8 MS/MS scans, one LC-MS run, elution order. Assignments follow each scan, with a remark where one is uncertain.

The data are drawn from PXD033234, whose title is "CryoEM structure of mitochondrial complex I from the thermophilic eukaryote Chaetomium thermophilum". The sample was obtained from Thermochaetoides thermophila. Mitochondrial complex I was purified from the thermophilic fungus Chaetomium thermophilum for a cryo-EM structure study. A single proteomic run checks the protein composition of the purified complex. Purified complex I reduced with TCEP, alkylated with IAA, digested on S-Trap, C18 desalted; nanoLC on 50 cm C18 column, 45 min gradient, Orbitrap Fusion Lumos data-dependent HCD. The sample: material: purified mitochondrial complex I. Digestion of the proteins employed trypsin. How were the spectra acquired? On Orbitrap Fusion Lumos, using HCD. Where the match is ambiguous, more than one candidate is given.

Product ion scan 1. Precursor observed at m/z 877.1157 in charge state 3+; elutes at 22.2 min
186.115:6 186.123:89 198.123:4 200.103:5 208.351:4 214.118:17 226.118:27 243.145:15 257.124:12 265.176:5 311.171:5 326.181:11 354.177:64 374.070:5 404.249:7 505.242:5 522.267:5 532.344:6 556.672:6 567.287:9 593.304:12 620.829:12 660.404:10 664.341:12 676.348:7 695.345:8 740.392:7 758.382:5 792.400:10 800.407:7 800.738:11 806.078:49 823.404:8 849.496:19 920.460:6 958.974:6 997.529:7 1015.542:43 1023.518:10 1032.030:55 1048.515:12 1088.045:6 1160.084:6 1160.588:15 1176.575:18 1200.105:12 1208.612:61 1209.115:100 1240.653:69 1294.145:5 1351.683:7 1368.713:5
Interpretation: NVPGAQPAAAQQQQPQPEEQKKEK
Reliability: 90%
Alternatives: none
Peak annotations:
186.115 6 n/a
186.123 89 a2
198.123 4 internal QP-CO
200.103 5 internal AQ
208.351 4 n/a
214.118 17 b2
226.118 27 internal QP
243.145 15 n/a
257.124 12 internal QQ
265.176 5 n/a
311.171 5 b3
326.181 11 n/a
354.177 64 internal QQP
374.070 5 n/a
404.249 7 y3
505.242 5 n/a
522.267 5 internal PGAQPA
532.344 6 y4
556.672 6 n/a
567.287 9 b6
593.304 12 n/a
620.829 12 y10^2
660.404 10 y5
664.341 12 b7
676.348 7 y11-NH3^2
695.345 8 n/a
740.392 7 internal PEEQKK
758.382 5 n/a
792.400 10 n/a
800.407 7 n/a
800.738 11 n/a
806.078 49 y22^3
823.404 8 n/a
849.496 19 n/a
920.460 6 n/a
958.974 6 n/a
997.529 7 y8-H2O
1015.542 43 y8
1023.518 10 y18-NH3^2
1032.030 55 y18^2
1048.515 12 n/a
1088.045 6 n/a
1160.084 6 y21^2
1160.588 15 n/a
1176.575 18 n/a
1200.105 12 y22-NH3^2
1208.612 61 y22^2
1209.115 100 y22^2 iso1
1240.653 69 y10
1294.145 5 n/a
1351.683 7 y11-NH3
1368.713 5 y11

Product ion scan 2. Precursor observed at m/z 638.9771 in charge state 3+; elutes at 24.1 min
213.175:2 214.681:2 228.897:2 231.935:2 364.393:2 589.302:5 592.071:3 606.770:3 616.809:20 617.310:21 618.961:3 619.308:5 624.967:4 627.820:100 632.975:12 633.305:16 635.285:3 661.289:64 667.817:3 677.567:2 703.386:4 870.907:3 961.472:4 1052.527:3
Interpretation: ASSSGRDHREEGLAWTR
Reliability: 90%
Alternatives: none
Peak annotations:
213.175 2 n/a
214.681 2 n/a
228.897 2 n/a
231.935 2 n/a
364.393 2 n/a
589.302 5 n/a
592.071 3 n/a
606.770 3 b11^2
616.809 20 n/a
617.310 21 n/a
618.961 3 n/a
619.308 5 y10-NH3^2
624.967 4 n/a
627.820 100 y10^2
632.975 12 prec-H2O^3
633.305 16 prec-NH3^3
635.285 3 b12^2
661.289 64 b7
667.817 3 n/a
677.567 2 n/a
703.386 4 y6
870.907 3 b16^2
961.472 4 y8
1052.527 3 n/a

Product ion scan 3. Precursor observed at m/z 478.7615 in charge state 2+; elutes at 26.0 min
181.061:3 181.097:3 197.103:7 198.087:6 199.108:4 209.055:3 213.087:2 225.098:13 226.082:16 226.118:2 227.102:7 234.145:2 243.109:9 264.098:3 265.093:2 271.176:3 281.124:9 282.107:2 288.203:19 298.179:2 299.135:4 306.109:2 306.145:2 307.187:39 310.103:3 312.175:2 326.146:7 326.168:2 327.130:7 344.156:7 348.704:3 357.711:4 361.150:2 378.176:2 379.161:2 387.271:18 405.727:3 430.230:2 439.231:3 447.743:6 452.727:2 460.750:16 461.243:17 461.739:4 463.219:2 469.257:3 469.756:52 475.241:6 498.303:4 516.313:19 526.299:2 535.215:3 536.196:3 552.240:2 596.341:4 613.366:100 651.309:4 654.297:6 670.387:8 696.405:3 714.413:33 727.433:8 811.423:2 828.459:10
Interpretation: QNTPEVIR
Reliability: 99%
Alternatives: none
Peak annotations:
181.061 3 n/a
181.097 3 internal TP-H2O
197.103 7 n/a
198.087 6 n/a
199.108 4 internal TP
209.055 3 n/a
213.087 2 n/a
225.098 13 b2-H2O
226.082 16 b2-NH3
226.118 2 n/a
227.102 7 internal PE
234.145 2 n/a
243.109 9 b2
264.098 3 n/a
265.093 2 n/a
271.176 3 y2-NH3
281.124 9 n/a
282.107 2 n/a
288.203 19 y2
298.179 2 y5-H2O^2
299.135 4 n/a
306.109 2 n/a
306.145 2 n/a
307.187 39 y5^2
310.103 3 n/a
312.175 2 n/a
326.146 7 b3-H2O
326.168 2 internal PEV
327.130 7 b3-NH3
344.156 7 b3
348.704 3 y6-H2O^2
357.711 4 y6^2
361.150 2 n/a
378.176 2 n/a
379.161 2 n/a
387.271 18 y3
405.727 3 y7-H2O^2
430.230 2 n/a
439.231 3 n/a
447.743 6 n/a
452.727 2 n/a
460.750 16 n/a
461.243 17 n/a
461.739 4 n/a
463.219 2 n/a
469.257 3 n/a
469.756 52 prec-H2O^2
475.241 6 n/a
498.303 4 y4-H2O
516.313 19 y4
526.299 2 n/a
535.215 3 n/a
536.196 3 n/a
552.240 2 b5-H2O
596.341 4 y5-NH3
613.366 100 y5
651.309 4 b6-H2O
654.297 6 n/a
670.387 8 n/a
696.405 3 y6-H2O
714.413 33 y6
727.433 8 n/a
811.423 2 y7-NH3
828.459 10 y7

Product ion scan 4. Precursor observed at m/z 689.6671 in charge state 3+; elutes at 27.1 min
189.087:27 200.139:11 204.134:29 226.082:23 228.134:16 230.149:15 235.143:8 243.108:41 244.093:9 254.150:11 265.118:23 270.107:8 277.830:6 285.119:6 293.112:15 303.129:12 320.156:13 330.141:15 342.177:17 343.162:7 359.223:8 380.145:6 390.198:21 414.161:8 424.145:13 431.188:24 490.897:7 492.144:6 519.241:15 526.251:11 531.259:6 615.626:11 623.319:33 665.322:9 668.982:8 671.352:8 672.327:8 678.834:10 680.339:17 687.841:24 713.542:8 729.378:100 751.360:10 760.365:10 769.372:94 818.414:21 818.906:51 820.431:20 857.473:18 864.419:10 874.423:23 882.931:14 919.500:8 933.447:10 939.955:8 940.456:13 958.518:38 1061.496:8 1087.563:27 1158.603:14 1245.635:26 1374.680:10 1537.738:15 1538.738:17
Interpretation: TSNQVYESAETKPLEGEGK
Reliability: 99%
Alternatives: none
Peak annotations:
189.087 27 b2
200.139 11 internal QV-CO
204.134 29 y2
226.082 23 internal GEG-H2O
228.134 16 internal QV
230.149 15 internal TK
235.143 8 n/a
243.108 41 internal NQ
244.093 9 internal GEG
254.150 11 n/a
265.118 23 internal YE-CO
270.107 8 n/a
277.830 6 n/a
285.119 6 b3-H2O
293.112 15 internal YE
303.129 12 b3
320.156 13 n/a
330.141 15 internal SNQ
342.177 17 internal NQV
343.162 7 n/a
359.223 8 n/a
380.145 6 internal YES
390.198 21 y4
414.161 8 b4-NH3
424.145 13 n/a
431.188 24 b4
490.897 7 n/a
492.144 6 n/a
519.241 15 y5
526.251 11 internal PLEGE
531.259 6 n/a
615.626 11 n/a
623.319 33 y12^2
665.322 9 n/a
668.982 8 n/a
671.352 8 n/a
672.327 8 n/a
678.834 10 y13-H2O^2
680.339 17 n/a
687.841 24 y13^2
713.542 8 n/a
729.378 100 y7
751.360 10 n/a
760.365 10 y14-H2O^2
769.372 94 y14^2
818.414 21 n/a
818.906 51 y15^2
820.431 20 n/a
857.473 18 y8
864.419 10 n/a
874.423 23 y16-NH3^2
882.931 14 y16^2
919.500 8 n/a
933.447 10 n/a
939.955 8 y17^2
940.456 13 y17^2 iso1
958.518 38 y9
1061.496 8 n/a
1087.563 27 y10
1158.603 14 y11
1245.635 26 y12
1374.680 10 y13
1537.738 15 y14
1538.738 17 y14 iso1

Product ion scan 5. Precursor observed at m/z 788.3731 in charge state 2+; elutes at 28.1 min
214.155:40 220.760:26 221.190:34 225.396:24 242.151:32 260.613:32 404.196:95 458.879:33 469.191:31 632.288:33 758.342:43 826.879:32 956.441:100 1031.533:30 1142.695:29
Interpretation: QIYNTPTPDGGDAAR
Reliability: 60%
Alternatives: none
Peak annotations:
214.155 40 a2
220.760 26 n/a
221.190 34 n/a
225.396 24 n/a
242.151 32 b2
260.613 32 n/a
404.196 95 n/a
458.879 33 n/a
469.191 31 n/a
632.288 33 n/a
758.342 43 y8
826.879 32 n/a
956.441 100 y10
1031.533 30 n/a
1142.695 29 n/a

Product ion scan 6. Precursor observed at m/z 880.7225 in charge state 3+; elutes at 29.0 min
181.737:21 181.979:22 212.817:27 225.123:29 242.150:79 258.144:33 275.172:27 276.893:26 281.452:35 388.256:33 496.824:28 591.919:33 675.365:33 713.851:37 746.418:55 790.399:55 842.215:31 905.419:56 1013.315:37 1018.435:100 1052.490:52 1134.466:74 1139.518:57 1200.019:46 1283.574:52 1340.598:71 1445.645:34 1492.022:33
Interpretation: IQTDDKDSDPNAGGSSFDDSAELQK
Reliability: 90%
Alternatives: none
Peak annotations:
181.737 21 n/a
181.979 22 n/a
212.817 27 n/a
225.123 29 b2-NH3
242.150 79 b2
258.144 33 y2-NH3
275.172 27 y2
276.893 26 n/a
281.452 35 n/a
388.256 33 y3
496.824 28 n/a
591.919 33 n/a
675.365 33 y6
713.851 37 n/a
746.418 55 n/a
790.399 55 y7
842.215 31 n/a
905.419 56 y8
1013.315 37 n/a
1018.435 100 b9
1052.490 52 y9
1134.466 74 n/a
1139.518 57 y10
1200.019 46 y23^2
1283.574 52 y12
1340.598 71 y13
1445.645 34 n/a
1492.022 33 n/a

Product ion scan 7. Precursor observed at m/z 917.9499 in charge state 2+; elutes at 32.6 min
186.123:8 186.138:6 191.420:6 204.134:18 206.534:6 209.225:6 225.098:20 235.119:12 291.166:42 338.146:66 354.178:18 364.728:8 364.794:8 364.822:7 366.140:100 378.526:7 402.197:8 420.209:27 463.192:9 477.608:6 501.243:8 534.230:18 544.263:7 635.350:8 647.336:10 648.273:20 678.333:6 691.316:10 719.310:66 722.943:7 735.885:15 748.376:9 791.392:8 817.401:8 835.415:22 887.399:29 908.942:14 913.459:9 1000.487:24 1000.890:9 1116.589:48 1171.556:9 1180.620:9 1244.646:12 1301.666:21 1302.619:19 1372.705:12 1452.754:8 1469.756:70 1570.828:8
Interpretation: (+42.01)-ADHPAGGAPALSTNIESGK
Reliability: 99%
Alternatives: none
Peak annotations:
186.123 8 y2-H2O
186.138 6 n/a
191.420 6 n/a
204.134 18 y2
206.534 6 n/a
209.225 6 n/a
225.098 20 n/a
235.119 12 internal HP
291.166 42 y3
338.146 66 a3
354.178 18 internal PAGGA
364.728 8 n/a
364.794 8 n/a
364.822 7 n/a
366.140 100 b3
378.526 7 n/a
402.197 8 y4-H2O
420.209 27 y4
463.192 9 b4
477.608 6 n/a
501.243 8 n/a
534.230 18 b5
544.263 7 b12^2
635.350 8 n/a
647.336 10 y6
648.273 20 b7
678.333 6 n/a
691.316 10 a8
719.310 66 b8
722.943 7 n/a
735.885 15 n/a
748.376 9 y7
791.392 8 n/a
817.401 8 y8-H2O
835.415 22 y8
887.399 29 b10
908.942 14 prec-H2O^2
913.459 9 n/a
1000.487 24 b11
1000.890 9 n/a
1116.589 48 y11
1171.556 9 n/a
1180.620 9 n/a
1244.646 12 y13
1301.666 21 y14
1302.619 19 n/a
1372.705 12 y15
1452.754 8 n/a
1469.756 70 y16
1570.828 8 n/a

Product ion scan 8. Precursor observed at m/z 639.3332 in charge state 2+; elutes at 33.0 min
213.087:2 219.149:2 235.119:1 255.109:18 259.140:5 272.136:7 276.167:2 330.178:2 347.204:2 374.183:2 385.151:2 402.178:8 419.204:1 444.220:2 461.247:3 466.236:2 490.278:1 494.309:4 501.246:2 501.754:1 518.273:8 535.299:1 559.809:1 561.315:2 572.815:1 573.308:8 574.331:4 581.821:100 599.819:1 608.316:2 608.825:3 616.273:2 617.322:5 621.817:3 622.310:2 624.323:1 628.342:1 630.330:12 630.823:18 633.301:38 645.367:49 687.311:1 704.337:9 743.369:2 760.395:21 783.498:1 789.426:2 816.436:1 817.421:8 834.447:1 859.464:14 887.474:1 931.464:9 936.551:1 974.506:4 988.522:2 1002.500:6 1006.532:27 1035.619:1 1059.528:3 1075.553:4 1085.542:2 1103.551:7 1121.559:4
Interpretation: DRFVDALNATR
Reliability: 99%
Alternatives: none
Peak annotations:
213.087 2 n/a
219.149 2 n/a
235.119 1 n/a
255.109 18 b2-NH3
259.140 5 y2-NH3
272.136 7 b2
276.167 2 y2
330.178 2 y3-NH3
347.204 2 y3
374.183 2 n/a
385.151 2 n/a
402.178 8 b3-NH3
419.204 1 b3
444.220 2 y4-NH3
461.247 3 y4
466.236 2 b8^2
490.278 1 a4
494.309 4 n/a
501.246 2 b4-NH3
501.754 1 b9^2
518.273 8 b4
535.299 1 n/a
559.809 1 n/a
561.315 2 n/a
572.815 1 y10-H2O^2
573.308 8 y10-NH3^2
574.331 4 y5
581.821 100 y10^2
599.819 1 n/a
608.316 2 n/a
608.825 3 n/a
616.273 2 b5-NH3
617.322 5 n/a
621.817 3 n/a
622.310 2 n/a
624.323 1 n/a
628.342 1 y6-NH3
630.330 12 prec-H2O^2
630.823 18 prec-NH3^2
633.301 38 b5
645.367 49 y6
687.311 1 b6-NH3
704.337 9 b6
743.369 2 y7-NH3
760.395 21 y7
783.498 1 n/a
789.426 2 a7
816.436 1 n/a
817.421 8 b7
834.447 1 n/a
859.464 14 y8
887.474 1 n/a
931.464 9 b8
936.551 1 n/a
974.506 4 a9
988.522 2 y9-H2O
1002.500 6 b9
1006.532 27 y9
1035.619 1 n/a
1059.528 3 n/a
1075.553 4 a10
1085.542 2 b10-H2O
1103.551 7 b10
1121.559 4 n/a